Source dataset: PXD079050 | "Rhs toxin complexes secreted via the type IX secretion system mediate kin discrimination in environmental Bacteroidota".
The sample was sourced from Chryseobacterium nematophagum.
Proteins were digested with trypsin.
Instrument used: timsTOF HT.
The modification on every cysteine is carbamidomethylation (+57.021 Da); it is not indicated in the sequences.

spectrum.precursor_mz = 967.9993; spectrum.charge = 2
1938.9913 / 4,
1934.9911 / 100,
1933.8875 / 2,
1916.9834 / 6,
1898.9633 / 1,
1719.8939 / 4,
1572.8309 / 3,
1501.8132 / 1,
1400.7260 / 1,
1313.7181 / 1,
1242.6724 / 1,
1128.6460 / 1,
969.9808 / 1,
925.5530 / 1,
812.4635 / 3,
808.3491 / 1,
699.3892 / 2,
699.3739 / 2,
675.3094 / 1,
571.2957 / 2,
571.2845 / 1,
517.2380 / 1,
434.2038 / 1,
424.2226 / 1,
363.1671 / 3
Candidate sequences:
#1 TNFATSAN[+0.9840]TTLLKFNYK (95%)
Mods: deamidation on N8 | Calculated monoisotopic mass: 1933.9785 Da | Backbone bonds with an ion: 12 of 16 | Protein: T9SS C-terminal target domain-containing protein (D1632_04965, A0A3M7LFJ5) | Residues: 82-98 | Protein's organism: Chryseobacterium nematophagum | Order taken from the database: T1-N2, N15-K17
Assigned peaks:
b3 363.1671
y3 424.2226
b4 434.2038
b5-H2O 517.2380
y4 571.2845
b7-H2O 675.3094
y5 699.3892
b8 808.3491
y6 812.4635
y7 925.5530
y10 1242.6724
y11 1313.7181
y12 1400.7260
y13 1501.8132
y14 1572.8309
y15 1719.8939
precursor 1934.9911